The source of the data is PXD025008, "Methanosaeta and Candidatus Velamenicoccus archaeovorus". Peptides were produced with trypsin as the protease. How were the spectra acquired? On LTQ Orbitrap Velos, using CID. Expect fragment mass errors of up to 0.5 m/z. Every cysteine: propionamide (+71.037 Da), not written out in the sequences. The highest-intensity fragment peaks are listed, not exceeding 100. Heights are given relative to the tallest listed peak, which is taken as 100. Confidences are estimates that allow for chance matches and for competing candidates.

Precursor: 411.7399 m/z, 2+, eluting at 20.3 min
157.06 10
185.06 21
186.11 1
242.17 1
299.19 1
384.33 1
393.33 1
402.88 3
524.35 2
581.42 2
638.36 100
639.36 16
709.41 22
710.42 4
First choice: IAGGIYTK
ID confidence: near certain
PTMs: none | Calculated mass: 821.4647 Da | Share of listed intensity explained: 98% | Bond coverage: 4 of 7 | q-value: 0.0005 | Stretches of unproven order: I5-K8
Matched peaks: 524.35: y4, 581.42: y5 +G, 638.36: y6 +G, 709.41: y7 +A, 185.06: b2 +IA, 242.17: b3 +G, 299.19: b4 +G, 157.06: a2, 402.88: parent-H2O(2+), 639.36: y6 13C, 710.42: y7 13C